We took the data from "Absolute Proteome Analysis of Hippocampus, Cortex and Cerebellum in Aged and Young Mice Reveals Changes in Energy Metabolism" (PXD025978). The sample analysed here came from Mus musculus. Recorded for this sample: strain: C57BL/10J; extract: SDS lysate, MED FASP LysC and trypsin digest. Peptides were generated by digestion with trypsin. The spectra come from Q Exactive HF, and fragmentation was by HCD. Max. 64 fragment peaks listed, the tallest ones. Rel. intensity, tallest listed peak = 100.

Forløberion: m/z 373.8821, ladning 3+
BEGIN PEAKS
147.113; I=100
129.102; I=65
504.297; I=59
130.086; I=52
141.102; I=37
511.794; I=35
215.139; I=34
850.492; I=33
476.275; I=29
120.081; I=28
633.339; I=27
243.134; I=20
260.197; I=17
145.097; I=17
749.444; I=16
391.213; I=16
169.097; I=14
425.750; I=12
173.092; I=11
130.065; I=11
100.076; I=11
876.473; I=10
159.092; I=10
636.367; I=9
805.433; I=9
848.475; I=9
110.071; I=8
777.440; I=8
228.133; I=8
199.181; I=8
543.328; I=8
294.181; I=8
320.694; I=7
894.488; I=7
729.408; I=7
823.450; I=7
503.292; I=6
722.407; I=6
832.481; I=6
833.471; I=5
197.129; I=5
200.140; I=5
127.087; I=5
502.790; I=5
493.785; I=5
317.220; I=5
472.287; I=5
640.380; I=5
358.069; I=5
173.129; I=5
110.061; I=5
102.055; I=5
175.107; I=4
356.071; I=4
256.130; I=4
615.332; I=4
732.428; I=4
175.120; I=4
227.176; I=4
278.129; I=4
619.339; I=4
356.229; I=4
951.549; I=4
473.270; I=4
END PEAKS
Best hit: PATTIRWFK [99%]
Chemical formula: C54H82N14O12
Theoretical neutral mass: 1118.6237 Da
Mass error: +0.7 ppm
From protein: Cell adhesion molecule 1 (Cadm1, Q8R5M8)
Fragment annotation: y1+ (147.113), y1-H2O+ (129.102), y1-NH3+ (130.086), a2+ (141.102), y8++ (511.794), int. TI (215.139), y6+ (850.492), y7++ (476.275), imm(F) (120.081), int. AT-CO (145.097), y5+ (749.444), b2+ (169.097), y6++ (425.750), int. AT (173.092), imm(W) (159.092), y4+ (636.367), y2+ (294.181), b6++ (320.694), y8-H2O++ M+1 (503.292), y6-H2O+ (832.481), y6-NH3+ (833.471), int. TI-H2O (197.129), y8-H2O++ (502.790), int. TTIR (472.287), b6+ (640.380), y5-NH3+ (732.428), y4-NH3+ (619.339), y7+ (951.549)